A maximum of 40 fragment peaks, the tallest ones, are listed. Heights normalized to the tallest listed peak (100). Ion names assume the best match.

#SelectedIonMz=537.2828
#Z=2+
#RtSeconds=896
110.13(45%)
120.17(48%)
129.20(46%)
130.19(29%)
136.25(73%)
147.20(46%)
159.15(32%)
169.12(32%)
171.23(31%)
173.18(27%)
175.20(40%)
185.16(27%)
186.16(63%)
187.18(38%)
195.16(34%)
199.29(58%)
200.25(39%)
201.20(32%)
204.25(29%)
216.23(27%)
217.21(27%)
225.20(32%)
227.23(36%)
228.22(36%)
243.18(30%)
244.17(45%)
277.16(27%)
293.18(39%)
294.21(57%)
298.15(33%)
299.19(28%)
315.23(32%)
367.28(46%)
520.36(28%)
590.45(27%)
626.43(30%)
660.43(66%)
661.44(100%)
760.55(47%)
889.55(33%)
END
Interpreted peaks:
- 175.20: y1 +R
- 660.43: y6
- 186.16: b2 +AN
- 315.23: b3 +E
- 169.12: b2-17
- 298.15: b3-17
Sequences that fit:
#1 ANEVAALTER: probable
Formula: C44H76N14O17 | Calculated monoisotopic mass: 1072.5513 Da | Mass error: -0.2 ppm | Explained intensity: 17% | Bonds covered: 4 of 9 | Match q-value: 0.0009 | Source protein: Uncharacterized protein LOC551356 isoform X1 (LOC551356, A0A7M7MXR6) | Position in protein: 16585-16594 | Taxon: Apis mellifera | Precursor neutral mass: 1072.551 Da

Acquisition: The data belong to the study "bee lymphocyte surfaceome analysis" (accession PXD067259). The analysed material came from Apis mellifera. Conditions of this sample: material: hemocytes; extract: cell-surface tryptic shaving peptides. The proteins had been digested by trypsin. Instrument = Orbitrap Exploris 240; fragmentation = HCD. Low-resolution MS/MS; allow 0.5 m/z on fragment masses.